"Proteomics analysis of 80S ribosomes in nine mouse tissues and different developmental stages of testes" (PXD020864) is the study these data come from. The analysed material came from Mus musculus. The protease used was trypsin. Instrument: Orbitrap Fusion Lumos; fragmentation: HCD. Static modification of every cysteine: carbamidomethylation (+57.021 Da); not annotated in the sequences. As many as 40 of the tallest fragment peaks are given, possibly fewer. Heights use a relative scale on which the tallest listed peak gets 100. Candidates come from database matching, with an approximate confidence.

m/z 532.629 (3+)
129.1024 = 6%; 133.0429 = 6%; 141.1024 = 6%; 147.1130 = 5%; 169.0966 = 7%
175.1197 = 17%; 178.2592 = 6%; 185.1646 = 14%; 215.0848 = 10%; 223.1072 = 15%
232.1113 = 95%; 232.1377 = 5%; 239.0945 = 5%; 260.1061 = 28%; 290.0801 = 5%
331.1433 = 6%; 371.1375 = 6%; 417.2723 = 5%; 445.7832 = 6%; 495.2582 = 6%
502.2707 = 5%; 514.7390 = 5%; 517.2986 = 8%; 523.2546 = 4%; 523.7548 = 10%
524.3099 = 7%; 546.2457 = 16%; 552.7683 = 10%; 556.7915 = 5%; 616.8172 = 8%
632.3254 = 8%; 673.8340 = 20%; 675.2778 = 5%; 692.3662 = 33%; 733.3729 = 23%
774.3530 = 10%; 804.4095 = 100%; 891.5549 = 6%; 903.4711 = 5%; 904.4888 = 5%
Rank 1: LVTGIGHHVQELHR (0.60)
Fragment annotation:
m/z 175.1197: y1
m/z 185.1646: a2
m/z 556.7915: y9²⁺
m/z 692.3662: y12²⁺
m/z 733.3729: y13-NH3²⁺
Likely also present: CVATDQLEK (2+, m/z 532.26): y1 147.1130, b2 260.1061, b3 331.1433, y4 517.2986, y5 632.3254, b6 675.2778, y7 804.4095